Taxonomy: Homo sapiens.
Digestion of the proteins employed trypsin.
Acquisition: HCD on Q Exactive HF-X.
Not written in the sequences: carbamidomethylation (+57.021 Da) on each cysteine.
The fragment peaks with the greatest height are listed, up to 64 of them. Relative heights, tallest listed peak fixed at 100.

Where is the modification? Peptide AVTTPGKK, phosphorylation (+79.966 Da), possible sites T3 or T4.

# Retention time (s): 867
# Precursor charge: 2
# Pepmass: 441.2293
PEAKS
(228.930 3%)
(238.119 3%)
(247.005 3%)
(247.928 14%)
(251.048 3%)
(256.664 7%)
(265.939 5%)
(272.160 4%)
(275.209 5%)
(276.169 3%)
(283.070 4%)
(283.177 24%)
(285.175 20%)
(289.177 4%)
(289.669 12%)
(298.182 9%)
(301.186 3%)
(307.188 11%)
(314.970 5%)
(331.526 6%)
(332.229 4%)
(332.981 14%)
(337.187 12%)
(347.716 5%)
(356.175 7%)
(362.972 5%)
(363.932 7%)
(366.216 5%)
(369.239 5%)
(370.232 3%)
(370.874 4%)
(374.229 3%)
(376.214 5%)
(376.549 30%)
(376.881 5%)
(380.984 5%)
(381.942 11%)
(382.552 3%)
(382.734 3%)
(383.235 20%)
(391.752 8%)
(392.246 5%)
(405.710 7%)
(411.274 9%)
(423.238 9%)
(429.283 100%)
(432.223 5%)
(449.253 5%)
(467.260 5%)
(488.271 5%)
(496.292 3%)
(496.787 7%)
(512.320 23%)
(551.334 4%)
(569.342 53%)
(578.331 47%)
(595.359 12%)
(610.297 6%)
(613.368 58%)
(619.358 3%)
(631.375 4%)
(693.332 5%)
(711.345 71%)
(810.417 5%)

The fragment evidence, b3 at 272.160 and y5 at 610.297, agrees with T4 but not with T3. So it is T4: AVTT[Phospho]PGKK.

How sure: high
Peak identities: 275.209 -> y2 +KK | 332.229 -> y3 +G | 429.283 -> y4 +P | 610.297 -> y5 +T[Phospho] | 711.345 -> y6 +T | 356.175 -> y6(2+) | 810.417 -> y7 +V | 405.710 -> y7(2+) | 272.160 -> b3 +AVT | 411.274 -> y4-H2O | 512.320 -> y5-H3PO4 | 256.664 -> y5-H3PO4(2+) | 613.368 -> y6-H3PO4 | 693.332 -> y6-H2O | 307.188 -> y6-H3PO4(2+) | 432.223 -> p-H2O(2+) | 283.070 -> int TT[Phospho] | 283.177 -> int PGK